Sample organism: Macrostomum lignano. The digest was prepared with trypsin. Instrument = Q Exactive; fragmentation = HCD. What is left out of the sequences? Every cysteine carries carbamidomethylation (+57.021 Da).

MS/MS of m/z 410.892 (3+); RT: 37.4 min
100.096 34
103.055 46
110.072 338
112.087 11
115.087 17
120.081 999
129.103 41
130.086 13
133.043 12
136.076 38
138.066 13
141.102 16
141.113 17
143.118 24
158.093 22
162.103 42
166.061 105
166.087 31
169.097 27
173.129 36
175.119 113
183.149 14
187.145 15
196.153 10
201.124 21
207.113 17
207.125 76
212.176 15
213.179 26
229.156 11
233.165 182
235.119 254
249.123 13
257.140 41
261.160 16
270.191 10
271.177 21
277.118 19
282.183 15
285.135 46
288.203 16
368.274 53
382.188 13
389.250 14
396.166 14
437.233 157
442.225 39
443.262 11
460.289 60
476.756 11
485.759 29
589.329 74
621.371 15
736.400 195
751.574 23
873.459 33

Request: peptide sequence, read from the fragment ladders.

Taking the precursor at m/z 410.892 with its charge of 3+, we get a neutral mass of 1229.654 Da.

Reading from the C-terminal end, the y series starts at water plus a proton (19.018):
y1 175.119: +156.101 = R
y2 288.203: +113.084 = L/I
y3 389.250: +101.047 = T
y4 460.289: +71.039 = A
y5 589.329: +129.040 = E
y6 736.400: +147.071 = F
y7 873.459: +137.059 = H
From the end of the y ladder to the whole peptide (MH+): 357.20 = a gap (residues unknown)

Together the steps give <gap 357.20>HFEATLR, with each open stretch written as its mass. L is written for L/I.

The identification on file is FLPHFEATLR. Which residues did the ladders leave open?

357.20 Da is FLP, whose residues add up to 357.205.
Calculated mass 1229.656 Da; observed 1229.654 Da.

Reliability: 0.99
Peak identities:
  120.08 immonium F
  110.07 immonium H
  235.12 internal PH
  736.40 y6
  233.17 a2
  437.23 y7^2+
  175.12 y1
  207.13 internal PH-CO
  589.33 y5
  460.29 y4
  285.14 internal HF
  257.14 internal HF-CO
  873.46 y7
  485.76 y8^2+
  158.09 y1-NH3
  271.18 y2-NH3
  277.12 internal FE
  288.20 y2
  261.16 b2
  389.25 y3
  382.19 internal PHF
  249.12 internal FE-CO
  112.09 immonium R-NH3
  443.26 y4-NH3
  476.76 y8-H2O^2+
  270.19 y2-H2O